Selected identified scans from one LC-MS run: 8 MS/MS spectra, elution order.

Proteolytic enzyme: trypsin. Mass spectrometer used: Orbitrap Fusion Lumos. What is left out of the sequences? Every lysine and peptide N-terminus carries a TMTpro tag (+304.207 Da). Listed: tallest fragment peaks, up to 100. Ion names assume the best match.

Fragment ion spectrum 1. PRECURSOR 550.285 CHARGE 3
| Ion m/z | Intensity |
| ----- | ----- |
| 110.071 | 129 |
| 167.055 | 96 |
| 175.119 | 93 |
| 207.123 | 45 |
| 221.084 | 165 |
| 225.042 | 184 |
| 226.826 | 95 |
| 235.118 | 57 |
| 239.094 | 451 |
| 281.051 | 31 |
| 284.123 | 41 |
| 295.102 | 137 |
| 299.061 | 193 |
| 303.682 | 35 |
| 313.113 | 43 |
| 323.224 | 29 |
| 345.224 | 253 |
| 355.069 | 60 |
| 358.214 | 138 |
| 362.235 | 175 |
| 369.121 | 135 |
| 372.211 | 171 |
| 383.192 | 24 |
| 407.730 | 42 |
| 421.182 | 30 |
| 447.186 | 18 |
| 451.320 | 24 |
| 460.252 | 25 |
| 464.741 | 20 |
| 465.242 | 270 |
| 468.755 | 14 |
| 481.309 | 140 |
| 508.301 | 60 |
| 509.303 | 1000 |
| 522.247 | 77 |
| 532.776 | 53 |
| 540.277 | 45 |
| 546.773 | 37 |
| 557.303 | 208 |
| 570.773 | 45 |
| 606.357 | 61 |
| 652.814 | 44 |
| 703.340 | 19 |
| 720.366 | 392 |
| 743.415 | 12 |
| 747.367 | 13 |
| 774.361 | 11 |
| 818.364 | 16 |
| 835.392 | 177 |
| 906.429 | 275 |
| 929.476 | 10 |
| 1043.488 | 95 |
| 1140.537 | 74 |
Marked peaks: 175.12 (y(1)+ +R), 345.22 (y(3)+ +AV), 460.25 (y(4)+ +D), 557.30 (y(5)+ +P), 720.37 (y(6)+ +Y), 835.39 (y(7)+ +D), 906.43 (y(8)+ +A), 1043.49 (y(9)+ +H), 522.25 (y(9)++), 1140.54 (y(10)+ +P), 570.77 (y(10)++), 362.24 (b(1)+ +G), 509.30 (b(2)+ +F), 606.36 (b(3)+ +P), 743.42 (b(4)+ +H), 372.21 (b(4)++), 407.73 (b(5)++ +A), 929.48 (b(6)+ +D), 465.24 (b(6)++), 546.77 (b(7)++ +Y), 652.81 (b(9)++ +PD), 540.28 (y(5)-NH3+), 703.34 (y(6)-NH3+), 818.36 (y(7)-NH3+), 481.31 (a(2)+), 207.12 (int. PH-CO), 235.12 (int. PH), 284.12 (int. PDA), 383.19 (int. PDAV), 421.18 (int. PHAD), 447.19 (int. ADYP), 110.07 (imm. H)
Match: GFPHADYPDAVR (99%)

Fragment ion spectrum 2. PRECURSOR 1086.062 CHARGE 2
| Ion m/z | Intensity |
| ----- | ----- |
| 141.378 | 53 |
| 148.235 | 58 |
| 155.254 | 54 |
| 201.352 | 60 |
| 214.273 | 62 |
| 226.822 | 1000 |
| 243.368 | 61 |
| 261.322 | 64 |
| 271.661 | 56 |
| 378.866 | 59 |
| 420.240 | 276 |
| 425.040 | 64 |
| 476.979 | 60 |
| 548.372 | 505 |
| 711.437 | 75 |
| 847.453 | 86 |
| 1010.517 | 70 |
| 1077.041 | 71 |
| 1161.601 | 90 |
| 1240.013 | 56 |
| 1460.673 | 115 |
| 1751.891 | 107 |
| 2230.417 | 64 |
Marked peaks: 548.37 (y(2)+ +PK), 711.44 (y(3)+ +Y), 1161.60 (y(7)+), 1751.89 (y(12)+), 420.24 (b(1)+ +D), 847.45 (b(5)+), 1010.52 (b(6)+ +Y), 1460.67 (b(10)+), 1077.04 (precursor-H2O++)
Match: DPTTQYYTGEYPK (90%)

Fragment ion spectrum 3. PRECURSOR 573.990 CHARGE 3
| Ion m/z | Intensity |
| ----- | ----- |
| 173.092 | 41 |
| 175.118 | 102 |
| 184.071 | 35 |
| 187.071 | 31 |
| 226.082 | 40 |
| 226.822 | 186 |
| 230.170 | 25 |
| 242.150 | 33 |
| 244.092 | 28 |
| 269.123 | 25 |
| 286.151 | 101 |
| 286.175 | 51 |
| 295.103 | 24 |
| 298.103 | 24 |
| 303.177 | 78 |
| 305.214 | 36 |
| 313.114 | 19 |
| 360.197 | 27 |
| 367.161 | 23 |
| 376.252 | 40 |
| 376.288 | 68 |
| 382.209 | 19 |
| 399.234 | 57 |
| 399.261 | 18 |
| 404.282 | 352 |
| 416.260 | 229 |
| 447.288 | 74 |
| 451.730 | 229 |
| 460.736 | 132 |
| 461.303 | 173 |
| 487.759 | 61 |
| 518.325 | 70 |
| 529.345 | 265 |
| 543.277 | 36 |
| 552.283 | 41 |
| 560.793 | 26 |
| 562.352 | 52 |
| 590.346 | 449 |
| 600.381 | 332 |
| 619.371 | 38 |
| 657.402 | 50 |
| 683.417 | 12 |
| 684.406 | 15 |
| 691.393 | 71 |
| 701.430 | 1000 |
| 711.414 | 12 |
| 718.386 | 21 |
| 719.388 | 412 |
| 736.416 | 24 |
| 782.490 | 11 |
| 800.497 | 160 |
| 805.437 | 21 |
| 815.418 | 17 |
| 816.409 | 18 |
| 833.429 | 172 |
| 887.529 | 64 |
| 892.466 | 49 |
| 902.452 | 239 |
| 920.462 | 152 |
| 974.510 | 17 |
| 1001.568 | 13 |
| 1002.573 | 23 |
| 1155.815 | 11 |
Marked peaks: 175.12 (y(1)+ +R), 303.18 (y(2)+ +Q), 416.26 (y(3)+ +I), 529.35 (y(4)+ +I), 600.38 (y(5)+ +A), 701.43 (y(6)+ +T), 800.50 (y(7)+ +V), 887.53 (y(8)+ +S), 1001.57 (y(9)+ +N), 404.28 (b(1)+ +V), 461.30 (b(2)+ +G), 590.35 (b(3)+ +E), 719.39 (b(4)+ +E), 833.43 (b(5)+ +N), 920.46 (b(6)+ +S), 286.15 (y(2)-NH3+), 399.23 (y(3)-NH3+), 683.42 (y(6)-H2O+), 684.41 (y(6)-NH3+), 782.49 (y(7)-H2O+), 815.42 (b(5)-H2O+), 816.41 (b(5)-NH3+), 902.45 (b(6)-H2O+), 376.29 (a(1)+), 562.35 (a(3)+), 691.39 (a(4)+), 805.44 (a(5)+), 892.47 (a(6)+), 173.09 (int. TA), 187.07 (int. GE), 226.08 (int. EN-H2O), 242.15 (int. IQ), 244.09 (int. EN), 286.18 (int. TAI), 399.26 (int. TAII), 305.21 (cleaved tag)
Match: VGEENSVTAIIQR (99%)

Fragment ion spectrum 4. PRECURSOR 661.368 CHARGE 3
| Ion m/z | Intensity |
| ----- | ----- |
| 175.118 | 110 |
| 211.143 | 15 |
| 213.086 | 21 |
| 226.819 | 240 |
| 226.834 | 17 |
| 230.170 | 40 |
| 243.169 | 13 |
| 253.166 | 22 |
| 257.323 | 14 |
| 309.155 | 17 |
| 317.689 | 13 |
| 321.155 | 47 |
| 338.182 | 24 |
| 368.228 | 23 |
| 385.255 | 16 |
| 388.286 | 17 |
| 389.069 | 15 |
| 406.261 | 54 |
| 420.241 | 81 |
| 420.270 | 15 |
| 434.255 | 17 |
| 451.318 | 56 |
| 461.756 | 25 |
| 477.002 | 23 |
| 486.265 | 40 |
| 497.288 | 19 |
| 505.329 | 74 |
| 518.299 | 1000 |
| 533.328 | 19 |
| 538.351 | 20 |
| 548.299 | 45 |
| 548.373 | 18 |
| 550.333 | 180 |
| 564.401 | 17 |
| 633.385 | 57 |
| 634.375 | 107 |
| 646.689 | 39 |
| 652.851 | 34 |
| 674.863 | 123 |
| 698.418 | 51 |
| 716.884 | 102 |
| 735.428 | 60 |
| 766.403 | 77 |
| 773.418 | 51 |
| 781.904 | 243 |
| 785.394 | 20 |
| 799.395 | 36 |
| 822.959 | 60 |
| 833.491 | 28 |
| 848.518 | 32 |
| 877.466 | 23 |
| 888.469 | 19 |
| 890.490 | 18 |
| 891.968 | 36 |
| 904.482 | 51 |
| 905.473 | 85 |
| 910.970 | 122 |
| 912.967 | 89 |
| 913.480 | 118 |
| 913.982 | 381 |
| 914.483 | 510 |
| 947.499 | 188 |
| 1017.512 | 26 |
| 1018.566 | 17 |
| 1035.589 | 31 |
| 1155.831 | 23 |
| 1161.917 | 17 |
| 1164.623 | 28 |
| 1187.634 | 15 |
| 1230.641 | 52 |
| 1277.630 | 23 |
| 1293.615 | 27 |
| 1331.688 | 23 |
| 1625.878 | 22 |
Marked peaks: 175.12 (y(1)+ +R), 338.18 (y(2)+ +Y), 550.33 (y(4)+ +LV), 766.40 (y(6)+ +TD), 461.76 (y(7)++ +R), 1035.59 (y(8)+ +L), 518.30 (y(8)++), 674.86 (y(11)++ +TPD), 406.26 (b(1)+ +T), 505.33 (b(2)+ +V), 634.38 (b(3)+ +E), 735.43 (b(4)+ +T), 947.50 (b(6)+ +PD), 716.88 (b(10)++), 773.42 (b(11)++ +L), 822.96 (b(12)++ +V), 904.48 (b(13)++ +Y), 321.16 (y(2)-NH3+), 905.47 (y(7)-NH3+), 1018.57 (y(8)-NH3+), 1230.64 (y(10)-NH3+), 1331.69 (y(11)-NH3+), 213.09 (int. PD), 486.27 (int. DLRT)
Match: TVETPDLRTDLVYR (99%)
Further peaks fit a co-eluting peptide: DLRFEENFNQPIR, charge 3, m/z 661.35; its peaks: 385.26 (y(3)+), 533.33 (b(2)+), 888.47 (y(7)+), 1017.51 (y(8)+), 1293.62 (y(10)+)

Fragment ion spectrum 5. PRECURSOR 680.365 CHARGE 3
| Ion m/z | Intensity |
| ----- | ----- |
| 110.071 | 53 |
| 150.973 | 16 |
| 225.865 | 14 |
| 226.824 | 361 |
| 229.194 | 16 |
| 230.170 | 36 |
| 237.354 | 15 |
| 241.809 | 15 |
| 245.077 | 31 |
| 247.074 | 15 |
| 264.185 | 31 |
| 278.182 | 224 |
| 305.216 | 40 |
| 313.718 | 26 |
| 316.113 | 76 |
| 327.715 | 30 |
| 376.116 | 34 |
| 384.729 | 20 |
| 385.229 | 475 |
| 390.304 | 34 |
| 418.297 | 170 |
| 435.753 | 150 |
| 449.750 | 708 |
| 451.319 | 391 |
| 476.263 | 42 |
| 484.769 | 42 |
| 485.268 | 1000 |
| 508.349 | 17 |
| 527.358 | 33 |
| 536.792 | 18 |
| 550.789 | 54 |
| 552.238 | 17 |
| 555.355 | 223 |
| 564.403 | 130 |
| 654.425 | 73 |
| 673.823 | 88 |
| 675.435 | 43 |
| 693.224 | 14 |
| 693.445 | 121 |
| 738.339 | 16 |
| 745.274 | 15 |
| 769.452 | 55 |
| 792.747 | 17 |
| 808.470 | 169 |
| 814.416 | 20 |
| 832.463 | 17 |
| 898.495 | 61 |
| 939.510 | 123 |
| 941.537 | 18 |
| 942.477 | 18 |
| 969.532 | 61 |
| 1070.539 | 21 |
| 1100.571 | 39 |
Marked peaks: 451.32 (y(1)+ +K), 564.40 (y(2)+ +I), 693.45 (y(3)+ +E), 808.47 (y(4)+ +D), 939.51 (y(5)+ +M), 418.30 (b(1)+ +L), 555.36 (b(2)+ +H), 278.18 (b(2)++), 654.43 (b(3)+ +V), 327.72 (b(3)++), 769.45 (b(4)+ +D), 385.23 (b(4)++), 898.50 (b(5)+ +E), 449.75 (b(5)++), 969.53 (b(6)+ +A), 485.27 (b(6)++), 1100.57 (b(7)+ +M), 550.79 (b(7)++), 673.82 (b(9)++ +MD), 738.34 (b(10)++ +E), 675.44 (y(3)-H2O+), 476.26 (b(6)-H2O++), 390.30 (a(1)+), 527.36 (a(2)+), 941.54 (a(6)+), 245.08 (int. DE), 247.07 (int. MD), 316.11 (int. DEA), 376.12 (int. MDE), 110.07 (imm. H), 305.22 (cleaved tag)
Match: LHVDEAMMDEIK (99%)

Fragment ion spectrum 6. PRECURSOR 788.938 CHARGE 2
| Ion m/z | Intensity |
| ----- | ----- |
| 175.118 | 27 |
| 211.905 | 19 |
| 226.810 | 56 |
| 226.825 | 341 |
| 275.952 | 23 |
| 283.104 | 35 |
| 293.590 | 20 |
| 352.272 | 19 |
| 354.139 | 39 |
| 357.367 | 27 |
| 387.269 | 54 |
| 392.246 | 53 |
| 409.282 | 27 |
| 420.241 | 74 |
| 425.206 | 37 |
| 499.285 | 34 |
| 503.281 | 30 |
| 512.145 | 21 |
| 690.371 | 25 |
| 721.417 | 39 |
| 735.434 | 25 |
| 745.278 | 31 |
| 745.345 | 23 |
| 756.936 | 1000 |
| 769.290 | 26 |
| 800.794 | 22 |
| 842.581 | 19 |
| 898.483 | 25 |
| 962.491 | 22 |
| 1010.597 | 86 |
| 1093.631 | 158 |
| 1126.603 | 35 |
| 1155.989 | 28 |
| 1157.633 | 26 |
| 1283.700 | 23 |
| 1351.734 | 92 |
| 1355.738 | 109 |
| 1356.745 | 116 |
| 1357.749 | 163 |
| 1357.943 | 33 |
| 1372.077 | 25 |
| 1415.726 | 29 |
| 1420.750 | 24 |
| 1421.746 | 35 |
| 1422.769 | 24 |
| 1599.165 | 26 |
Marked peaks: 175.12 (y(1)+ +R), 387.27 (y(3)+ +VL), 1010.60 (y(9)+), 1157.63 (y(10)+ +M(+15.99)), 420.24 (b(1)+ +D), 962.49 (b(6)+), 499.29 (y(4)-NH3+), 1093.63 (y(10)-CH4SO+), 503.28 (b(2)-CH4SO+), 1126.60 (b(8)-CH4SO+), 392.25 (a(1)+), 756.94 (precursor-CH4SO++)
Match: DM(+15.99)PNALVEVLR (90%)

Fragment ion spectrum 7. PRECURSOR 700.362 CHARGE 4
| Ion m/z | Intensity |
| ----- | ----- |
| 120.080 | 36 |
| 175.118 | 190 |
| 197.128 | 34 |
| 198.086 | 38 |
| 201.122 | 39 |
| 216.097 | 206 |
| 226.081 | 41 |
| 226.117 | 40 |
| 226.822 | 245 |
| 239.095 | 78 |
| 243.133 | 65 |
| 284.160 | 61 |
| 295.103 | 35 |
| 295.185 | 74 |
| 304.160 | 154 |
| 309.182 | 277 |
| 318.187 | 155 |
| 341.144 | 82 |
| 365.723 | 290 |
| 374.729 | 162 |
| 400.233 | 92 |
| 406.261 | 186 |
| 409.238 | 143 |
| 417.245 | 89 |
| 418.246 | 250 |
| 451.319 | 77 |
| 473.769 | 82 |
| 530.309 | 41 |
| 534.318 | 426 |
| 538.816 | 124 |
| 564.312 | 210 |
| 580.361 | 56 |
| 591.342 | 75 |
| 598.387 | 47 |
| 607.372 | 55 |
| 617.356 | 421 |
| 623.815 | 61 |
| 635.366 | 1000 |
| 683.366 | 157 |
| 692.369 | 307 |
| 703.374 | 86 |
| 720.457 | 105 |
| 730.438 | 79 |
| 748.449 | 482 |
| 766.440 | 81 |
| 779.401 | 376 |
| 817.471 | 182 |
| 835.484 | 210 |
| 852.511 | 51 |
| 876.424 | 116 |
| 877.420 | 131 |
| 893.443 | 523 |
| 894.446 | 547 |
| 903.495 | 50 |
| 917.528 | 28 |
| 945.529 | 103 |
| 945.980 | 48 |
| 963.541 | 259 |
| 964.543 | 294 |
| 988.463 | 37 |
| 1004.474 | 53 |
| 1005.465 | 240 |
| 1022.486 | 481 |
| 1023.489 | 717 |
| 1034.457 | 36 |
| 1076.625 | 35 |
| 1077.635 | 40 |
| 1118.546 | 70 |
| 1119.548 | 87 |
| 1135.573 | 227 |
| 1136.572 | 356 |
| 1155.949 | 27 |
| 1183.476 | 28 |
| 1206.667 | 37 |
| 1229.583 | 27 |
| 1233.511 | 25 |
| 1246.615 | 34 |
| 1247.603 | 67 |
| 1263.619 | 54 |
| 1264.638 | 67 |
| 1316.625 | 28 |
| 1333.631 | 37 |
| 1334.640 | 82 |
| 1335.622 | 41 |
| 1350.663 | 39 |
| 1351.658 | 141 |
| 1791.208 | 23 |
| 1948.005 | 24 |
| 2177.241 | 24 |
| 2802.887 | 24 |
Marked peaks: 451.32 (y(1)+ +K), 580.36 (y(2)+ +E), 766.44 (y(3)+ +W), 903.50 (y(4)+ +H), 703.37 (y(8)++), 945.98 (y(12)++), 406.26 (b(1)+ +T), 683.37 (b(3)+ +YN)
Match: TYNPQDIEQPLYEHWEK (90%)
Further peaks fit a co-eluting peptide: TQTLSQLENSGAFIER, charge 3, m/z 700.04; its peaks: 175.12 (y(1)+), 304.16 (y(2)+), 417.25 (y(3)+), 534.32 (b(2)+), 564.31 (y(4)+), 635.37 (b(3)+), 692.37 (y(6)+), 748.45 (b(4)+), 779.40 (y(7)+), 835.48 (b(5)+), 893.44 (y(8)+), 963.54 (b(6)+), 1022.49 (y(9)+), 1076.63 (b(7)+), 1135.57 (y(10)+), 1350.66 (y(12)+)

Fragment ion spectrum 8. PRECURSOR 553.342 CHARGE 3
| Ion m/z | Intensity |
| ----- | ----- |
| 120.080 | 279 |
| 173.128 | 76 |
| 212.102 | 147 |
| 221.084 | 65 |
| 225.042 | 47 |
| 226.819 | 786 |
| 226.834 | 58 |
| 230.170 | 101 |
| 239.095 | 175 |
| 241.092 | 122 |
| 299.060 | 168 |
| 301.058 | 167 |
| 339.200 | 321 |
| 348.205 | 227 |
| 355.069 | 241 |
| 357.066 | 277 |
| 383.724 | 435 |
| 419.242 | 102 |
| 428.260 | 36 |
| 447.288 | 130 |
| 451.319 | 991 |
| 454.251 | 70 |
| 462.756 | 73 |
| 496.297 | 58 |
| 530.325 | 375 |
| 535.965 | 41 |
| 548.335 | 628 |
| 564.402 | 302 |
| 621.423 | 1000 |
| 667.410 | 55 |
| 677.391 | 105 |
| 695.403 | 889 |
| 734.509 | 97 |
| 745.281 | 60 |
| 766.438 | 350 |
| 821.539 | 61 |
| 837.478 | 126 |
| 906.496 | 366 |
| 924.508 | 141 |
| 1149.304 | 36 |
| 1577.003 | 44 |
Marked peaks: 451.32 (y(1)+ +K), 564.40 (y(2)+ +L), 621.42 (y(3)+ +G), 734.51 (y(4)+ +L), 821.54 (y(5)+ +S), 428.26 (y(10)+++), 447.29 (b(2)+ +AA), 548.34 (b(3)+ +T), 695.40 (b(4)+ +F), 766.44 (b(5)+ +A), 837.48 (b(6)+ +A), 924.51 (b(7)+ +S), 530.33 (b(3)-H2O+), 677.39 (b(4)-H2O+), 906.50 (b(7)-H2O+), 667.41 (a(4)+), 120.08 (imm. F)
Match: AATFAASLGLK (99%)